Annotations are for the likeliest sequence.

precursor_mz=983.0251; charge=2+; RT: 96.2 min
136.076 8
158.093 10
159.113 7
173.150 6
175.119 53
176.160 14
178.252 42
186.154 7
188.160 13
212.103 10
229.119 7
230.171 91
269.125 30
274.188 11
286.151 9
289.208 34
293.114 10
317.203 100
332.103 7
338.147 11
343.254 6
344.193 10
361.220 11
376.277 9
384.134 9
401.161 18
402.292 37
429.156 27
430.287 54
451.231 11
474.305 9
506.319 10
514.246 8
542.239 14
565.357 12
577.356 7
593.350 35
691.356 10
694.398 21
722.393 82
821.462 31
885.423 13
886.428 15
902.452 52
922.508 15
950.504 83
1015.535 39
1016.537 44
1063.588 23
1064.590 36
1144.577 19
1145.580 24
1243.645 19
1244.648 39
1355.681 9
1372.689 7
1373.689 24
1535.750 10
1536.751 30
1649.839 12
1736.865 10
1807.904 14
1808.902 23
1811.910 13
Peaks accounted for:
mz,ion
175.12,y1 +R
274.19,y2 +V
361.22,y3 +S
474.31,y4 +I
691.36,y6 +GC[+57.0215]
902.45,y8 +PN
1015.54,y9 +L
1144.58,y10 +E
1243.65,y11 +V
1372.69,y12 +E
1535.75,y13 +Y
317.20,b1 +[+229.1629]-S
430.29,b2 +I
593.35,b3 +Y
722.39,b4 +E
821.46,b5 +V
950.50,b6 +E
1063.59,b7 +L
158.09,y1-NH3
344.19,y3-NH3
885.42,y8-NH3
289.21,a1
402.29,a2
565.36,a3
694.40,a4
922.51,a6
212.10,PN internal
229.12,EV internal
269.13,PNG internal
293.11,YE internal
332.10,NGC[+57.0215] internal
429.16,PNGC[+57.0215] internal
542.24,PNGC[+57.0215]I internal
136.08,imm(Y)
230.17,intact tag
1016.54,y9+i
1145.58,y10+i
Candidate: [+229.1629]-SIYEVELPNGC[+57.0215]ISVR
Estimated probability: 99%
Mods: a TMT 6/10/11-plex tag on the N-terminus and carbamidomethylation on C11 | Chemical formula: C83[13C]4H142N21[15N]O27S | Calculated mass: 1964.0240 Da | Explained intensity: 72% | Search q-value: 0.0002 | Protein: Methyltransferase type 12 (Dhaf_4464, B8FVR5) | Neutral mass: 1964.036 Da

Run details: Sample from Desulfitobacterium hafniense DCB-2. Sample details: strain: DCB-2; material: cells; extract: OFF-Gel peptide fraction; fraction: 02. Proteolysis was carried out with trypsin. Peptides were fragmented with HCD and the spectra were recorded on Orbitrap Fusion Lumos.